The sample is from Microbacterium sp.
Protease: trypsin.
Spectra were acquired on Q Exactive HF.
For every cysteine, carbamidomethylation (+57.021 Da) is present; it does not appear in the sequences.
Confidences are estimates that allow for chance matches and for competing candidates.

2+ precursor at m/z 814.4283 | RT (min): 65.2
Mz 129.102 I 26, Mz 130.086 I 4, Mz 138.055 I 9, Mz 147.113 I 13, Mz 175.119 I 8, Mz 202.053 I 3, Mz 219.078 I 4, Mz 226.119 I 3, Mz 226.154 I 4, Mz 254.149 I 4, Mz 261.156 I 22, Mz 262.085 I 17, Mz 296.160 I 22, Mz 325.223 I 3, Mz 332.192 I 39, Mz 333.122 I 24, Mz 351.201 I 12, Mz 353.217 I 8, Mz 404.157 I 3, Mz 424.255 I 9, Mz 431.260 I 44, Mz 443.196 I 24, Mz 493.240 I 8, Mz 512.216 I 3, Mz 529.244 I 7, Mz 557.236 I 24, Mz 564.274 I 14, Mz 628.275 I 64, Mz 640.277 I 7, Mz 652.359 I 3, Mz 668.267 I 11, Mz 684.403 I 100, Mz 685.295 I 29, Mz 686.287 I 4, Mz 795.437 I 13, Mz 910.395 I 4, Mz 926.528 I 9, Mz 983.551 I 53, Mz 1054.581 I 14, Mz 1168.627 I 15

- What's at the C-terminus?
  Lysine, i.e. K.

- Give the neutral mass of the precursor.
  Multiplying (m/z − 1.00728) by 2 gives a neutral mass of 1626.842 Da.

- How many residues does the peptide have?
  It has 16 residues.

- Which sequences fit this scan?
  1. QIAM[+15.9949]NAGLEPGVVANK	99%

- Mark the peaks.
  y1 at 147.11; y2 at 261.16; y3 at 332.19; y4 at 431.26; y7 at 684.40; y9 at 926.53; y10 at 983.55; y11 at 1054.58; y12 at 1168.63; y1-H2O at 129.10; y1-NH3 at 130.09; y8-H2O at 795.44; b3-NH3 at 296.16; b4-NH3 at 443.20; b5-NH3 at 557.24; b6-NH3 at 628.28; b7-NH3 at 685.30; int. AM[+15.9949] at 219.08; int. PGV at 254.15; int. M[+15.9949]N at 262.09; int. AM[+15.9949]N at 333.12; int. PGVV at 353.22; int. AM[+15.9949]NA at 404.16; int. PGVVA at 424.26